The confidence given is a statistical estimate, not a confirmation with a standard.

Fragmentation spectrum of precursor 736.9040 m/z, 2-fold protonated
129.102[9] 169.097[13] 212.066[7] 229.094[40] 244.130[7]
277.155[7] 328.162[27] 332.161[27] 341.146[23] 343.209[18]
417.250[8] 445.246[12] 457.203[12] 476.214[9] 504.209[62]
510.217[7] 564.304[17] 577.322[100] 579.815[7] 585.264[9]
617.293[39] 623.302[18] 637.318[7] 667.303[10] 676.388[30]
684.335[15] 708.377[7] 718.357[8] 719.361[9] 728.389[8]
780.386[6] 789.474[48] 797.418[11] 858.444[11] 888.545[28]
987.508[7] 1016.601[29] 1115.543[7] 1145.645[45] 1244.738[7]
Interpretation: NNVEQVLVPHPAR [99%]
Elemental formula: C64H105N21O19 | Theoretical neutral mass: 1471.7896 Da | Protein: S-layer homology domain-containing protein (SAMN02745218_02866, A0A1M5DMD2) | Location: 636-648 | Measured neutral mass: 1471.793 Da
Peak annotations:
169.097  PA internal
212.066  b2-NH3
229.094  b2
328.162  b3
343.209  y3
457.203  b4
577.322  y5
585.264  b5
667.303  b6-NH3
676.388  y6
684.335  b6
728.389  precursor-NH3++
780.386  b7-NH3
789.474  y7
797.418  b7
888.545  y8
1016.601  y9
1145.645  y10

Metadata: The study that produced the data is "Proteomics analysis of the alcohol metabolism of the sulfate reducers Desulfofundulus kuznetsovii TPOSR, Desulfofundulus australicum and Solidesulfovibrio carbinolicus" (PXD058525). Sample details: organism: Desulfofundulus kuznetsovii; strain: TPOSR; material: cells; genotype: wild type; treatment: electron donor: lactate (control); dose: 20 mM; time: mid-exponential phase; setting: 55 °C. Digestion enzyme: trypsin. Acquisition: HCD on Orbitrap Exploris 480.